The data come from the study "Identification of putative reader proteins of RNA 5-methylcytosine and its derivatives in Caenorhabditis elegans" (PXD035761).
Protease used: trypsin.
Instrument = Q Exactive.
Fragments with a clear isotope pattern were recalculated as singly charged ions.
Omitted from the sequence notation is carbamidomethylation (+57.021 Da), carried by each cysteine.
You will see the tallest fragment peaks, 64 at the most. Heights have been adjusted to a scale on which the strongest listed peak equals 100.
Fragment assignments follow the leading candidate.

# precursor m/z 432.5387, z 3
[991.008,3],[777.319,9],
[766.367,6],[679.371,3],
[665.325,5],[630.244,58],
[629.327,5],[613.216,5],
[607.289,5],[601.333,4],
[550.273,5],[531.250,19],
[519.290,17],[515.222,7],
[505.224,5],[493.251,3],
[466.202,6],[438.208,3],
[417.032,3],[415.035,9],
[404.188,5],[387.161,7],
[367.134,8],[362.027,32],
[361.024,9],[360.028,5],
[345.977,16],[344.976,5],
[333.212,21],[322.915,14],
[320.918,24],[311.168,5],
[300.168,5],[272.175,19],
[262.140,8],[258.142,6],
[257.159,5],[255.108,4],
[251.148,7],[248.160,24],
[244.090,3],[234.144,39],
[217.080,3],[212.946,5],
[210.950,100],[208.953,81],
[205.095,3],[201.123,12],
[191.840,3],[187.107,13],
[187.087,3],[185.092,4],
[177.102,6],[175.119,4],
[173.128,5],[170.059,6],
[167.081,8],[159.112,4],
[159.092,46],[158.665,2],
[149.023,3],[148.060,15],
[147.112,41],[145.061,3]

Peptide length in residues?
10 residues long.

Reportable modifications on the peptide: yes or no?
No, there is none to report.

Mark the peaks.
147.112: y1, 234.144: y2, 333.212: y3, 519.290: y4, 387.161: b3, 515.222: b4, 630.244: b5, 777.319: b6, 251.148: y4-H2O++, 255.108: b2-NH3, 613.216: b5-NH3, 159.092: imm W

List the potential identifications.
DRDQDFWVSK
Certainty: very strong, 99%

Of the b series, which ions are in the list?
b3, b4, b5 and b6.

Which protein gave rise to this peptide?
Actin-related protein 2 (arx-2, P53489), residues 367 to 376.

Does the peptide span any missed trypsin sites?
Missed cleavage count: 1; located after R2.

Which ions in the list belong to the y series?
y1, y2, y3 and y4.